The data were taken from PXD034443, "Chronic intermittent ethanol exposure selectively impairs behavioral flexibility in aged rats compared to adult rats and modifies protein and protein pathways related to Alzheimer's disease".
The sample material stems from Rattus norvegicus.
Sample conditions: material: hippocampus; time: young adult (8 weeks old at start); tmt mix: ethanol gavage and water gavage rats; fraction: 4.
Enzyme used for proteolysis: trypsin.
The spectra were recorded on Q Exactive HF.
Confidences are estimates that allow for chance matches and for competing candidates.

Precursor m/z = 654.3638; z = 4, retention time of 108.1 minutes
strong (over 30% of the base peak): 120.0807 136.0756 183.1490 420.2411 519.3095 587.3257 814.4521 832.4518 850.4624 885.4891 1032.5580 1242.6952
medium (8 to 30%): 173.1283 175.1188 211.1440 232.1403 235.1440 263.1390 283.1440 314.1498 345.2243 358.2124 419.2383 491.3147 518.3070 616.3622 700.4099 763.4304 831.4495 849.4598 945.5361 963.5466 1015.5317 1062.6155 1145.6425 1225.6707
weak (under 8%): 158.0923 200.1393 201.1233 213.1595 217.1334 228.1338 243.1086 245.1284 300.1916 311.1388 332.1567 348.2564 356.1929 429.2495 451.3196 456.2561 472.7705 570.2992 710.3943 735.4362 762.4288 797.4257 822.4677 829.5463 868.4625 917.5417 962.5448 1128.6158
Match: (tmtpro)-DVPFSIVYFPLFANLNQLGR (0.99)
Mods: a TMTpro tag on the N-terminus
Elemental formula: C119[13C]7H189N27[15N]2O31
Intensity explained: 88%
Backbone bonds with an ion: 18 of 19
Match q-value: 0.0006
Protein: Mitochondrial glutamate carrier 1 (Slc25a22, A0A0G2K5L2)
Position in protein: 197-216
Taxon: Rattus norvegicus
Measured neutral mass: 2613.426 Da
Order taken from the database: N16-Q17
Fragment matches: 175.1188 (y1) | 232.1403 (y2) | 345.2243 (y3) | 587.3257 (y5) | 700.4099 (y6) | 814.4521 (y7) | 885.4891 (y8) | 1032.5580 (y9) | 1145.6425 (y10) | 1242.6952 (y11) | 420.2411 (b1) | 519.3095 (b2) | 616.3622 (b3) | 763.4304 (b4) | 850.4624 (b5) | 963.5466 (b6) | 1062.6155 (b7) | 1225.6707 (b8) | 158.0923 (y1-NH3) | 456.2561 (y4-NH3) | 570.2992 (y5-NH3) | 797.4257 (y7-NH3) | 868.4625 (y8-NH3) | 1015.5317 (y9-NH3) | 1128.6158 (y10-NH3) | 832.4518 (b5-H2O) | 945.5361 (b6-H2O) | 491.3147 (a2) | 735.4362 (a4) | 822.4677 (a5) | 173.1283 (int. SI-CO) | 183.1490 (int. PL-CO) | 200.1393 (int. NL-CO) | 201.1233 (int. SI) | 211.1440 (int. PL) | 213.1595 (int. IV) | 217.1334 (int. PF-CO) | 228.1338 (int. NL) | 235.1440 (int. VY-CO) | 243.1086 (int. NQ) | 245.1284 (int. PF) | 263.1390 (int. VY) | 283.1440 (int. YF-CO) | 300.1916 (int. SIV) | 311.1388 (int. YF) | 356.1929 (int. LNQ) | 358.2124 (int. FPL) | 429.2495 (int. PLFA) | 120.0807 (imm. F) | 136.0756 (imm. Y)